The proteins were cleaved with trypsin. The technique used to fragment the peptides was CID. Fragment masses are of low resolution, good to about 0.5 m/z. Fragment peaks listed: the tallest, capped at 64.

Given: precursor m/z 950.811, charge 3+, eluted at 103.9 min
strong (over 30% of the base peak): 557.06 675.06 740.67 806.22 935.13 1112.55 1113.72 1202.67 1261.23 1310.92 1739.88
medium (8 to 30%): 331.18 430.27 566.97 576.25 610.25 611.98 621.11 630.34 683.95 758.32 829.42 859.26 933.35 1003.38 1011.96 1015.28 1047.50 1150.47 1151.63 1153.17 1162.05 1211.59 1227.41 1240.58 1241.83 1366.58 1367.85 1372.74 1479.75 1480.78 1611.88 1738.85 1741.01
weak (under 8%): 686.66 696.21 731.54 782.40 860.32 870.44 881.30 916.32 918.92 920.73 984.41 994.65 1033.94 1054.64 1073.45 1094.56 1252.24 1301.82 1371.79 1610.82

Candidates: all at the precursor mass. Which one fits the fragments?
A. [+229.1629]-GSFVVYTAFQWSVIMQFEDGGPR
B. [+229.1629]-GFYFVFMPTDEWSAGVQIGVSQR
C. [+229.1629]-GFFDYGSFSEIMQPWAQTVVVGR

C

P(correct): 0.99
Peak labels: 740.67 is b11^2 | 1112.55 is y10 | 806.22 is b12^2 | 557.06 is y10^2 | 1738.85 is b13 | 430.27 is y4 | 683.95 is b10^2 | 1366.58 is b10 | 1240.58 is y11 | 829.42 is y8 | 758.32 is y7 | 1479.75 is b11 | 331.18 is y3 | 1480.78 is b11 isotope | 1150.47 is b8 | 621.11 is y11^2 | 630.34 is y6 | 1003.38 is b7 | 859.26 is b5 | 1011.96 is b15^2 | 611.98 is y11-H2O^2 | 696.21 is b4 | 916.32 is b6 | 1371.79 is y12 | 1610.82 is b12 | 918.92 is b14^2 | 860.32 is b5 isotope | 1094.56 is y10-H2O